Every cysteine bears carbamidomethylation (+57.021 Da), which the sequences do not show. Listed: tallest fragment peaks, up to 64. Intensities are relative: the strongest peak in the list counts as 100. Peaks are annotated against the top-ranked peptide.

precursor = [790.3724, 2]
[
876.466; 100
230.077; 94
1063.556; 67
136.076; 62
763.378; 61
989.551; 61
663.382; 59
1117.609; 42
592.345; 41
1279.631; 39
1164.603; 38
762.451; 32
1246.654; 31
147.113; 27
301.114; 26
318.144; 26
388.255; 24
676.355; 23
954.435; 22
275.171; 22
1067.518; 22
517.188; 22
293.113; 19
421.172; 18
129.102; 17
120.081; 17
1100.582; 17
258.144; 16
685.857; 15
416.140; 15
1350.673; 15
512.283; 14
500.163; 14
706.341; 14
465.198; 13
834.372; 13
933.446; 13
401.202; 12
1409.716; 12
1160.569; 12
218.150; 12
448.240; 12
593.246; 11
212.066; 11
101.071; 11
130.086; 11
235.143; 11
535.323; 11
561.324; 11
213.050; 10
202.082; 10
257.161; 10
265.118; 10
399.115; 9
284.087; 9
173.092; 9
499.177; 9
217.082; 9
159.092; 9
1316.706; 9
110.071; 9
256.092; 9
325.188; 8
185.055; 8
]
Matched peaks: 147.113 y1 +K, 275.171 y2 +Q, 388.255 y3 +I, 535.323 y4 +F, 592.345 y5 +G, 663.382 y6 +A, 762.451 y7 +V, 1063.556 y9 +WD, 1164.603 y10 +T, 1279.631 y11 +D, 1350.673 y12 +A, 230.077 b2 +DN, 301.114 b3 +A, 416.140 b4 +D, 517.188 b5 +T, 129.102 y1-H2O, 130.086 y1-NH3, 257.161 y2-H2O, 258.144 y2-NH3, 212.066 b2-H2O, 213.050 b2-NH3, 284.087 b3-NH3, 399.115 b4-NH3, 499.177 b5-H2O, 500.163 b5-NH3, 202.082 a2, 217.082 internal DT, 101.071 immonium Q, 120.081 immonium F, 159.092 immonium W
Plausible peptides:
1. DNADTWDVAGFIQK, probability 99%
Calculated mass: 1578.7314 Da
Error: -0.8 ppm
Intensity explained: 49%
Cleavages seen: 11 of 13
Neutral mass: 1578.730 Da
Stretches of unproven order: D1-N2, W6-D7

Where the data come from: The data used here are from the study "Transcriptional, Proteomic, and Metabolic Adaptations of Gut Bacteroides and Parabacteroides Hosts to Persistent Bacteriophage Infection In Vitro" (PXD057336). The protease used was trypsin. These are HCD spectra acquired on Orbitrap Exploris 480.